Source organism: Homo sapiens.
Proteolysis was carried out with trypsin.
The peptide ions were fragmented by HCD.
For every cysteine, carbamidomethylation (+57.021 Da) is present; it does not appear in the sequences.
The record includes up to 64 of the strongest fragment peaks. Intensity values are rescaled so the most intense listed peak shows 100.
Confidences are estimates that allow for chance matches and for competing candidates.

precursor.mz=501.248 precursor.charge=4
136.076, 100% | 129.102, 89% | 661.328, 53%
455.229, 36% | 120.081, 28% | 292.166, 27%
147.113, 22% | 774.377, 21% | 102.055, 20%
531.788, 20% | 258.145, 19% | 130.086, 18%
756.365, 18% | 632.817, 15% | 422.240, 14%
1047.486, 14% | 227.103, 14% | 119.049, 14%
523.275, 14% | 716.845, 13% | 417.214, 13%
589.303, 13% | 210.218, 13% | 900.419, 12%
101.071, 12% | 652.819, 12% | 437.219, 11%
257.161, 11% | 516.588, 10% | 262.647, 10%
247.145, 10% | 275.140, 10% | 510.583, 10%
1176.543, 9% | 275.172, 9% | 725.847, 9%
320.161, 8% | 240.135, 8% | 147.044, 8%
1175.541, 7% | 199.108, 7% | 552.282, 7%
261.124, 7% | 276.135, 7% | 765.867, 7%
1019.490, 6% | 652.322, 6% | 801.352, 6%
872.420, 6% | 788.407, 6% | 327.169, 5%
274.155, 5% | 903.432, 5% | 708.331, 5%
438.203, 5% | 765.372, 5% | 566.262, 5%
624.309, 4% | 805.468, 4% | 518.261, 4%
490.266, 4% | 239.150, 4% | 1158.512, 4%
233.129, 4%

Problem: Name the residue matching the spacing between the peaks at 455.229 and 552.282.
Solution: The distance between the peaks is 97.053, which fits the residue mass of proline (P), 97.053.

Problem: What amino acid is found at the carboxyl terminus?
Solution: Lysine, symbol K.

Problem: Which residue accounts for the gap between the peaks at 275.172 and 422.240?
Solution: The separation is 147.068, consistent with phenylalanine (F) at residue mass 147.068.

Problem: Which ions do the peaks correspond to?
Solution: 147.11 -> y1 +K; 275.17 -> y2 +Q; 422.24 -> y3 +F; 805.47 -> y6 +RQV; 531.79 -> y8^2 +QE; 589.30 -> y9^2 +D; 632.82 -> y10^2 +S; 661.33 -> y11^2 +G; 725.85 -> y12^2 +E; 774.38 -> y13^2 +P; 516.59 -> y13^3; 292.17 -> b2 +YK; 455.23 -> b3 +Y; 552.28 -> b4 +P; 129.10 -> y1-H2O; 130.09 -> y1-NH3; 257.16 -> y2-H2O; 258.15 -> y2-NH3; 523.28 -> y8-NH3^2; 624.31 -> y10-NH3^2; 652.32 -> y11-H2O^2; 652.82 -> y11-NH3^2; 716.85 -> y12-H2O^2; 765.37 -> y13-H2O^2; 765.87 -> y13-NH3^2; 274.16 -> b2-H2O; 275.14 -> b2-NH3; 437.22 -> b3-H2O; 438.20 -> b3-NH3; 199.11 -> internal-PE-CO; 227.10 -> internal-PE; 233.13 -> internal-YP-CO; 247.15 -> internal-VF; 261.12 -> internal-YP; 276.14 -> internal-FQ; 518.26 -> internal-KYPE; 101.07 -> Q immonium; 102.06 -> E immonium; 120.08 -> F immonium; 136.08 -> Y immonium

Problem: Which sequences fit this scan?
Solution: YKYPEGSDQERQVFQK
Probability correct: 99%

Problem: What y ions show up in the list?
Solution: y1, y2, y3, y6, y8, y9, y10, y11, y12 and y13.

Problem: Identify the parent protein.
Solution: Protein-glutamine gamma-glutamyltransferase E (TGM3, Q08188), residues 440 to 455.